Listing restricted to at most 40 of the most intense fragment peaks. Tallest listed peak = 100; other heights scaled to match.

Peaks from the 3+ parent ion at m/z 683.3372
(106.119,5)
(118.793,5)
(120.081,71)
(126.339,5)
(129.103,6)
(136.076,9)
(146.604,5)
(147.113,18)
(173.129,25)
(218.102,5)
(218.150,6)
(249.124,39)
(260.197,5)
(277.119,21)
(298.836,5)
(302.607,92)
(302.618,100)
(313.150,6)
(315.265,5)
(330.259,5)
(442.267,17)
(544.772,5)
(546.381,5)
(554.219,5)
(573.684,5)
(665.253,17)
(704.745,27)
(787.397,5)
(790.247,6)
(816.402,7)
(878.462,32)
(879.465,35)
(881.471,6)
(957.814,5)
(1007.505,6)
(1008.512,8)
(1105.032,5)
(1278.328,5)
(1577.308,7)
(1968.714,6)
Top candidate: FEDENFILKHTGPGILSM - weak
Observed mass: 2046.990 Da
Fragment assignments: F immonium 120.081, a2 249.124, b2 277.119, internal-TGPG 313.150

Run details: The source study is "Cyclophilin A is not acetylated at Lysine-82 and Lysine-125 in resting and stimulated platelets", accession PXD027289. The study's record names Homo sapiens and Mus musculus. Digestion: trypsin. Peptide fragmentation: HCD.